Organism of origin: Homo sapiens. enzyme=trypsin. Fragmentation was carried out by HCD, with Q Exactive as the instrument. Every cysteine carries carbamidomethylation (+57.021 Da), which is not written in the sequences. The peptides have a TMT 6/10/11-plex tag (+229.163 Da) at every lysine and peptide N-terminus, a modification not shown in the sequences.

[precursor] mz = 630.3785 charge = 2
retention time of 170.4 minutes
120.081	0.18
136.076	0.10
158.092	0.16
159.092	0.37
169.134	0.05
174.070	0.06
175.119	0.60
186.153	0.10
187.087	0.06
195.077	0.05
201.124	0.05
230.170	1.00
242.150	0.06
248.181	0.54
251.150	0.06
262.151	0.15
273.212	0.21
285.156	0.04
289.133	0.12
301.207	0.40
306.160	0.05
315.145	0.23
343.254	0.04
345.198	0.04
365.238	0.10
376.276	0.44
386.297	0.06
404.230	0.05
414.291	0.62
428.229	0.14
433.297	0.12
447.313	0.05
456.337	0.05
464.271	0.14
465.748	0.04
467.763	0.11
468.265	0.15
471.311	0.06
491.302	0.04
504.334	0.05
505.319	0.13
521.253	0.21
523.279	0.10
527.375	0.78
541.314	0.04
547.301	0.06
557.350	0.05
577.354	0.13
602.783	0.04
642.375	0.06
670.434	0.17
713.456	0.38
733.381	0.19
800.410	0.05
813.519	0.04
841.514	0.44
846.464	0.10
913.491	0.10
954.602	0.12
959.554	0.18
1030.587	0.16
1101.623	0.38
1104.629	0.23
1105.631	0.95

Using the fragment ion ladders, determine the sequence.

A neutral mass of 1258.742 Da follows from the precursor at m/z 630.3785 with charge 2+.

Starting from water plus a proton (19.018), the y series reads from the C-terminus:
y1 175.119: +156.101 = R
y2 306.160: +131.041 = M
y4 547.301: +241.141 = perhaps L/I + Q (order unknown)
y5 733.381: +186.080 = W
y6 846.464: +113.083 = L/I
y7 959.554: +113.090 = L/I
Gap between the last y ion and the whole peptide (MH+): 300.20 = A with the terminal +229.16

b ladder, starting at 1.007 for a proton, read from the N-terminus:
b1 301.207: +300.200 = A with the terminal +229.16
b2 414.291: +113.084 = L/I
b3 527.375: +113.084 = L/I
b4 713.456: +186.081 = W
b5 841.514: +128.058 = Q
b6 954.602: +113.088 = L/I
Gap between the last b ion and the whole peptide (MH+, less water): 287.14 = perhaps M + R, or T + W (order unknown)

We match the spectrum to ALIWQLMR, calculated mass 1258.742 Da. The mass differences alone cannot distinguish L from I.

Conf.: almost certain, 99%
Fragment assignments: {"158.09": "y1-NH3", "159.09": "Imm-W", "175.12": "y1", "230.17": "tag ion", "242.15": "QL internal", "273.21": "a1", "289.13": "y2-NH3", "301.21": "b1", "306.16": "y2", "315.15": "WQ internal", "386.30": "a2", "414.29": "b2", "428.23": "IWQ internal", "527.38": "b3", "541.31": "LIWQ internal", "547.30": "y4", "713.46": "b4", "733.38": "y5", "813.52": "a5", "841.51": "b5", "846.46": "y6", "954.60": "b6", "959.55": "y7"}